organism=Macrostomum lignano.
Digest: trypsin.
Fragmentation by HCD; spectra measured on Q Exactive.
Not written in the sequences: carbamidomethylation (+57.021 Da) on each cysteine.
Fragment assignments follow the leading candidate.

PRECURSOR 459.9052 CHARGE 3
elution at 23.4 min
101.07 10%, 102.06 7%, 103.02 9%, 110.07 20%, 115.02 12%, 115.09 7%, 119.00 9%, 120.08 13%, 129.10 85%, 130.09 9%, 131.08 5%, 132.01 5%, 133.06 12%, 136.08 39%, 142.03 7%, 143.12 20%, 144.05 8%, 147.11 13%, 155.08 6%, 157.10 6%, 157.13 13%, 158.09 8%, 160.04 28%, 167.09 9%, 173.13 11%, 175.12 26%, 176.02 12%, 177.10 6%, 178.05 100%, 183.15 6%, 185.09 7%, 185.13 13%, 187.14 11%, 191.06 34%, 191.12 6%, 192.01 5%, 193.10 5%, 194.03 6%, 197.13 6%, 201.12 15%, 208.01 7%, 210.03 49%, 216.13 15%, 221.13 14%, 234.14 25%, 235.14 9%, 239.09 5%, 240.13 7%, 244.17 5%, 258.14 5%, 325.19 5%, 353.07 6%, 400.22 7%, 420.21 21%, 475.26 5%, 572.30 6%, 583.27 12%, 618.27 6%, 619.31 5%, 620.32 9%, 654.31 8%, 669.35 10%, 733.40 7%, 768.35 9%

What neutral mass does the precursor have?
Neutral mass: 1376.694 Da; formula: (m/z − 1.00728) × 3.

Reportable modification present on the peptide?
None to report.

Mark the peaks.
| m/z | ion |
|---|---|
| 147.11 | y1 |
| 234.14 | y2 |
| 420.21 | y4 |
| 583.27 | y5 |
| 654.31 | y6 |
| 768.35 | y7 |
| 216.13 | b2 |
| 157.10 | b3++ |
| 400.22 | b4 |
| 129.10 | y1-H2O |
| 130.09 | y1-NH3 |
| 240.13 | b5-H2O++ |
| 102.06 | E immonium |
| 136.08 | Y immonium |

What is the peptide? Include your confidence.
SKPSPLNAYGESK
Estimated confidence: almost certain, 99%

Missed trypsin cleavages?
It has none.